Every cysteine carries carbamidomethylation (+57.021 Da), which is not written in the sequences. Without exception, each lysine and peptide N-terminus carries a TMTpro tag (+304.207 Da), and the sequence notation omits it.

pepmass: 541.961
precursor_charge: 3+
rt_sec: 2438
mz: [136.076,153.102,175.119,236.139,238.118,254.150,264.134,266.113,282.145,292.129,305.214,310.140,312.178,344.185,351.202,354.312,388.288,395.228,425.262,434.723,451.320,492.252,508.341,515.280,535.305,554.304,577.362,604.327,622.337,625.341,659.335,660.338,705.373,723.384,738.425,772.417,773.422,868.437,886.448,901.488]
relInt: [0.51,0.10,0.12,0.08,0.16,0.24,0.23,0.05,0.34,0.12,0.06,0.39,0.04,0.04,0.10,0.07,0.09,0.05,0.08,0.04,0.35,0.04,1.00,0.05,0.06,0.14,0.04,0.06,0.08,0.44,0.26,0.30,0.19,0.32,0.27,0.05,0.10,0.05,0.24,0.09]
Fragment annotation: 175.12 -> y1 +R; 312.18 -> y2 +H; 425.26 -> y3 +I; 554.30 -> y4 +E; 625.34 -> y5 +A; 738.43 -> y6 +L; 901.49 -> y7 +Y; 535.31 -> b2 +TE; 622.34 -> b3 +S; 723.38 -> b4 +T; 886.45 -> b5 +Y; 604.33 -> b3-H2O; 705.37 -> b4-H2O; 868.44 -> b5-H2O; 136.08 -> Y immonium; 305.21 -> tag ion
Proposed peptide: TESTYLAEIHR (confident, 99%)
PTMs: only the fixed ones
Calculated mass: 1622.8589 Da
Backbone bonds with an ion: 9 of 10
Protein's organism: Mus musculus
Neutral mass: 1622.861 Da
Residues the ladder does not order: T1-E2

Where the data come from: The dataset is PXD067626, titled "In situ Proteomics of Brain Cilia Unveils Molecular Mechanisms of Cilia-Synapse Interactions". In terms of species, the sample is from Mus musculus. Experimental condition: extract: streptavidin-enriched biotinylated proteins; fraction: fraction 3. enzyme=trypsin. Fragmentation = HCD.